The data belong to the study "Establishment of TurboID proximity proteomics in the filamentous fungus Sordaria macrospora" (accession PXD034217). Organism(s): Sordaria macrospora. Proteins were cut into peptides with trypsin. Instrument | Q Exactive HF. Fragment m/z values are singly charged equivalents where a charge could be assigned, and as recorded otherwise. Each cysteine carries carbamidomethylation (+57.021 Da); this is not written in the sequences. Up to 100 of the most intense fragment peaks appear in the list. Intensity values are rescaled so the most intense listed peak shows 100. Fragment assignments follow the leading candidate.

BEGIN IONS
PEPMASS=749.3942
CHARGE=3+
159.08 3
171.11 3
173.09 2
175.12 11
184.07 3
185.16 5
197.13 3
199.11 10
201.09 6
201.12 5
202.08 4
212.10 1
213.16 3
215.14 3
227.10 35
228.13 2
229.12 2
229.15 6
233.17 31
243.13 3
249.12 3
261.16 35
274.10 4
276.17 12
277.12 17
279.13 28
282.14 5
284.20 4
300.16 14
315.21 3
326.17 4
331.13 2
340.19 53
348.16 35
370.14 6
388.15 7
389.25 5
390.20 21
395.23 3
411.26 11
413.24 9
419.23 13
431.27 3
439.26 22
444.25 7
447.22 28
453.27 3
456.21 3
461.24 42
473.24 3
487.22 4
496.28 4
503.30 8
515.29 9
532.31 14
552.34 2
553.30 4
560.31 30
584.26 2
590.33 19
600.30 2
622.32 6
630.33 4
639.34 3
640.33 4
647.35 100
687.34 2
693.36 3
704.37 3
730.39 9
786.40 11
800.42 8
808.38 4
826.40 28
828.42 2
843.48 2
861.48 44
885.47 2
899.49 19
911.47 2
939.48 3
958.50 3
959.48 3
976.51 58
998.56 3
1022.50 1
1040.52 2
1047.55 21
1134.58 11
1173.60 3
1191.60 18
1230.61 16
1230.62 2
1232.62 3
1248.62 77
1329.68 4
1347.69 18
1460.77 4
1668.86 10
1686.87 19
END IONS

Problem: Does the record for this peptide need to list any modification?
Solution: None to report.

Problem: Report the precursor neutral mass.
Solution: Neutral mass: 2245.161 Da; formula: (m/z − 1.00728) × 3.

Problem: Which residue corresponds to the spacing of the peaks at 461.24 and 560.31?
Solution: Measured gap 99.07 versus residue mass 99.07: a match to valine (V).

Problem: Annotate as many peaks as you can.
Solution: 175.12: y(1) +R, 276.17: y(2) +T, 389.25: y(3) +L, 503.30: y(4) +N, 590.33: y(5) +S, 647.35: y(6) +G, 861.48: y(8) +LT, 976.51: y(9) +D, 1047.55: y(10) +A, 1134.58: y(11) +S, 1191.60: y(12) +G, 1248.62: y(13) +G, 1347.69: y(14) +V, 1460.77: y(15) +L, 1686.87: y(17) +PE, 261.16: b(2) +IF, 390.20: b(3) +E, 461.24: b(4) +A, 560.31: b(5) +V, 786.40: b(7) +PE, 899.49: b(8) +L, 998.56: b(9) +V, 630.33: y(6)-NH3, 730.39: y(7)-H2O, 958.50: y(9)-H2O, 959.48: y(9)-NH3, 1230.61: y(13)-H2O, 1329.68: y(14)-H2O, 1668.86: y(17)-H2O, 233.17: a(2), 532.31: a(5), 159.08: int(SA), 171.11: int(AV), 173.09: int(EA-CO), 184.07: int(SN-H2O), 185.16: int(LV-CO), 197.13: int(VP), 199.11: int(PE-CO), 201.09: int(EA), 201.12: int(DL-CO), 202.08: int(SN), 213.16: int(LV), 215.14: int(LT), 227.10: int(PE), 228.13: int(NL), 229.12: int(DL), 243.13: int(EL), 249.12: int(FE-CO), 274.10: int(SAD), 277.12: int(FE), 282.14: int(EAV-H2O), 300.16: int(EAV), 326.17: int(VPE), 331.13: int(GSAD), 340.19: int(PEL), 348.16: int(FEA), 439.26: int(VPEL), 447.22: int(FEAV), 496.28: int(PELVG), 553.30: int(PELVGG)

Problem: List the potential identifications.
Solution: IFEAVPELVGGSADLTGSNLTR
Confidence in the match: 0.99
Other candidates: -

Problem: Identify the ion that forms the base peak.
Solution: m/z 647.35 is due to y(6), that is, the last 6 residues (GSNLTR), charge 1+.

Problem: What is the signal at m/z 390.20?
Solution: The peak at m/z 390.20 is b(3): the first 3 residues (IFE), charge 1+.

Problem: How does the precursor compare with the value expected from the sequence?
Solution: The theoretical m/z is 749.3936, which gives an error of +0.8 ppm.

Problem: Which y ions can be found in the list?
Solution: y1, y2, y3, y4, y5, y6, y8, y9, y10, y11, y12, y13, y14, y15 and y17.